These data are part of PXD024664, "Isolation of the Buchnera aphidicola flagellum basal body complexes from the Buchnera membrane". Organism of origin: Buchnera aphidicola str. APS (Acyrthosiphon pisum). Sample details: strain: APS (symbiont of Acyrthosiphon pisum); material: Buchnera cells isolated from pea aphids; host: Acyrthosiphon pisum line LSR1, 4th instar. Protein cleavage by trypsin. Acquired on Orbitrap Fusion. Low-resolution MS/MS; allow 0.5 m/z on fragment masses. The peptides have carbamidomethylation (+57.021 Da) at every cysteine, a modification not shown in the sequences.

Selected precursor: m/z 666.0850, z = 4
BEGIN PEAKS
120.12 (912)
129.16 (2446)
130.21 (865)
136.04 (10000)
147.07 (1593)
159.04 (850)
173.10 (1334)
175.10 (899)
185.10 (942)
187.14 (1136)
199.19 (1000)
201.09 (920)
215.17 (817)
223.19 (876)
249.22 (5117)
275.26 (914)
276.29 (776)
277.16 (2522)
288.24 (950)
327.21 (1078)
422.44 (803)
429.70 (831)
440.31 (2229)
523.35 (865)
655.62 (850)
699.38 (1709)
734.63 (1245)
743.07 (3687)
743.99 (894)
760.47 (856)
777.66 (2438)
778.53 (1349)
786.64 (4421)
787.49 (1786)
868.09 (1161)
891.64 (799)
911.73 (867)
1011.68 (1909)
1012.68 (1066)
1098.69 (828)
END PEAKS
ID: IYYITADSYSSANNSPHLELFKK, probability 0.99
Error: -0.5 ppm
Explained intensity: 68%
Bonds covered: 12 of 22
Residues the ladder does not order: I1-Y2, I4-D7, A12-N14, P16-L20
Ions assigned:
BEGIN PEAKS
120.12 (912) "imm. F"
129.16 (2446) "y1-H2O"
130.21 (865) "n/a"
136.04 (10000) "imm. Y"
147.07 (1593) "y1"
159.04 (850) "n/a"
173.10 (1334) "n/a"
175.10 (899) "n/a"
185.10 (942) "n/a"
187.14 (1136) "n/a"
199.19 (1000) "n/a"
201.09 (920) "n/a"
215.17 (817) "n/a"
223.19 (876) "n/a"
249.22 (5117) "a2"
275.26 (914) "y2"
276.29 (776) "n/a"
277.16 (2522) "b2"
288.24 (950) "n/a"
327.21 (1078) "n/a"
422.44 (803) "y3"
429.70 (831) "n/a"
440.31 (2229) "b3"
523.35 (865) "n/a"
655.62 (850) "n/a"
699.38 (1709) "y12²⁺"
734.63 (1245) "n/a"
743.07 (3687) "y13²⁺"
743.99 (894) "n/a"
760.47 (856) "y6-NH3"
777.66 (2438) "y6 or y14-H2O²⁺"
778.53 (1349) "n/a"
786.64 (4421) "y14²⁺"
787.49 (1786) "n/a"
868.09 (1161) "y15²⁺"
891.64 (799) "n/a"
911.73 (867) "y16²⁺"
1011.68 (1909) "y8"
1012.68 (1066) "y8 iso1"
1098.69 (828) "y9"
END PEAKS